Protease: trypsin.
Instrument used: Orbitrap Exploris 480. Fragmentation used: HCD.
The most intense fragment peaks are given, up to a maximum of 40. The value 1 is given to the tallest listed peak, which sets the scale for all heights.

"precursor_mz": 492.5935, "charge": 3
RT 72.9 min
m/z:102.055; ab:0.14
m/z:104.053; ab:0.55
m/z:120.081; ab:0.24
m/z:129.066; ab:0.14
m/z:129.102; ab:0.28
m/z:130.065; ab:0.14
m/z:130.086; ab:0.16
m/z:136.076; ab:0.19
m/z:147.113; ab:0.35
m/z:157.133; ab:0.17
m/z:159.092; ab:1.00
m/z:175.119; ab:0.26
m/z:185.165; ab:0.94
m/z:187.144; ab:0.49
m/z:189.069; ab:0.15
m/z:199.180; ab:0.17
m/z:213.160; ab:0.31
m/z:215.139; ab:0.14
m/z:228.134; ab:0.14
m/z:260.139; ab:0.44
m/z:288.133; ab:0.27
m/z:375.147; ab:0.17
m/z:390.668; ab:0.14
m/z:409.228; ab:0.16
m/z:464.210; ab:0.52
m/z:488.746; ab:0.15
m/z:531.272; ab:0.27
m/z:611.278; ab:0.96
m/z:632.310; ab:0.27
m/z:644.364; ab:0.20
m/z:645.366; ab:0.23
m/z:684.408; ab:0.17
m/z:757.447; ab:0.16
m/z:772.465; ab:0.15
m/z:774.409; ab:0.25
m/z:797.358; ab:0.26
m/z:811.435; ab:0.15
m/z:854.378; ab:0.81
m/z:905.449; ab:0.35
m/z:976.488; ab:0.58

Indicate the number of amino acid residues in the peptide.
12 residues.

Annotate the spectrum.
159.09 imm(W), 185.17 a_2, 976.49 y_8, 104.05 imm(M), 187.14 internal-LT-CO, 260.14 internal-TW-CO, 147.11 y_1, 905.45 y_7, 213.16 b_2, 129.10 y_1-H2O, 632.31 y_10 2+, 288.13 internal-TW, 774.41 y_6, 645.37 y_5, 130.09 y_1-NH3, 488.75 y_8 2+, 215.14 internal-LT, 102.06 imm(E)

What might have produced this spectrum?
VLTWAMENDRLK (prob. 99%)
Probably co-isolated: MGWFSSDR/2 at m/z 493.21, with 175.12 y_1, 189.07 b_2, 375.15 b_3, 464.21 y_4, 611.28 y_5, 797.36 y_6, 854.38 y_7